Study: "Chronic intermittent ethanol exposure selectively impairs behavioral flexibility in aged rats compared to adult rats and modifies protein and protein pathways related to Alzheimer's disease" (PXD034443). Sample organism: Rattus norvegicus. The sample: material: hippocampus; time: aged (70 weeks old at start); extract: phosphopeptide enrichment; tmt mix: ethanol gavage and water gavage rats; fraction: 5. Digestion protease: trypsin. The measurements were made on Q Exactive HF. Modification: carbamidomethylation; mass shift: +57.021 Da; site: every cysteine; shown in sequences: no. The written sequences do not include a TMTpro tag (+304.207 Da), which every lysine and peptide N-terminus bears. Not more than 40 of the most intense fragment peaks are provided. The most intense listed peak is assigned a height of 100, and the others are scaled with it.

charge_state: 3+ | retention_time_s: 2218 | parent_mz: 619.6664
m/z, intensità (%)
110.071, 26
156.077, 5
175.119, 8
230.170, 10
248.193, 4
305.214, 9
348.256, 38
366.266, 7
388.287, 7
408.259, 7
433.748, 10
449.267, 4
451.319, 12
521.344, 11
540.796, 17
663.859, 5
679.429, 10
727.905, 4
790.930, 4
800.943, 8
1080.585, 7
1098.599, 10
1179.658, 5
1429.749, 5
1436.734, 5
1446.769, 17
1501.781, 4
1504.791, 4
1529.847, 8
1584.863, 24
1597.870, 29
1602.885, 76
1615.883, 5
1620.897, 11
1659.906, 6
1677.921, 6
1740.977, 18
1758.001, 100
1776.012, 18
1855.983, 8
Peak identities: y1 +K = 451.319, y3 +VE = 679.429, b5-H3PO4++ = 433.748, b7-H3PO4 = 1080.585, b7-H3PO4++ = 540.796, b8-H3PO4 = 1179.658, immonium H = 110.071, intact tag = 305.214
Rank 1: QRAHS(ph)VDVEK - 0.90
Modified residues: phosphorylation on S5
Theoretical neutral mass: 1855.9803 Da
Intensity explained: 17%
Bonds covered: 2 of 9
Precursor neutral mass: 1855.977 Da